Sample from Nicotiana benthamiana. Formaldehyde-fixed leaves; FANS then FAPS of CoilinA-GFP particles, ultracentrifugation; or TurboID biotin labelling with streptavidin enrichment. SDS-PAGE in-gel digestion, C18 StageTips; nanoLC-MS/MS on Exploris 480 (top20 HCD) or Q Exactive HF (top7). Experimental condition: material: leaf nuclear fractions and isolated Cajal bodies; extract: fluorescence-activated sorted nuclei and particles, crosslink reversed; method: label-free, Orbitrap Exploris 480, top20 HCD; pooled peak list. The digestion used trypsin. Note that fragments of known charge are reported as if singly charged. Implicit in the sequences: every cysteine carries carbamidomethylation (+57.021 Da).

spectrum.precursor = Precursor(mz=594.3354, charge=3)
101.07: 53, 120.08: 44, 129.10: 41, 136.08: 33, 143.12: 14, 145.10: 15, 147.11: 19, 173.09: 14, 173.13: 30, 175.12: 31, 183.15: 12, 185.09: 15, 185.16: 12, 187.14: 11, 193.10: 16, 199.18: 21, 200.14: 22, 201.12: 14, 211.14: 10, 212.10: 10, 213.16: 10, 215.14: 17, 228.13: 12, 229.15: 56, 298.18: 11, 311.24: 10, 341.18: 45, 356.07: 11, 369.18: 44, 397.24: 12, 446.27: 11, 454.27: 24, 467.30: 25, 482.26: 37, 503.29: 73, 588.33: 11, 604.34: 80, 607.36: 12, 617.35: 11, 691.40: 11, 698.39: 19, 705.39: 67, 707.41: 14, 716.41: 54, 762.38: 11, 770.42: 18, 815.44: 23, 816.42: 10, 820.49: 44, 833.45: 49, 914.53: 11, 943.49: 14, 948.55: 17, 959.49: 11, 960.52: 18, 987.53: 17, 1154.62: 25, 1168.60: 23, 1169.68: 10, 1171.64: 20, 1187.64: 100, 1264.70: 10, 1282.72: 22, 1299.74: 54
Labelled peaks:
175.12  y(1) +R
446.27  y(4) +ASI
503.29  y(5) +G
604.34  y(6) +T
705.39  y(7) +T
833.45  y(8) +Q
1171.64  y(11) +PIQ
1299.74  y(12) +K
369.18  b(4)
482.26  b(5) +I
707.41  b(7) +KP
820.49  b(8) +I
948.55  b(9) +Q
815.44  y(8)-H2O
816.42  y(8)-NH3
943.49  y(9)-H2O
1154.62  y(11)-NH3
1282.72  y(12)-NH3
341.18  a(4)
454.27  a(5)
588.33  prec-H2O+++
173.13  internal SL-CO
183.15  internal PI-CO
201.12  internal SL
211.14  internal PI
467.30  internal KPIQ
101.07  imm(Q)
Candidate sequences:
#1 [Gln->pyro-Glu]-QGSLIKPIQQTTGASIR (secure, 99%)
Mods: cyclisation to pyroglutamate on the N-terminus | Theoretical neutral mass: 1779.9843 Da | Matched intensity: 53% | Cleavages seen: 11 of 16 | Neutral mass: 1779.984 Da | Stretches of unproven order: Q1-L4, A14-I16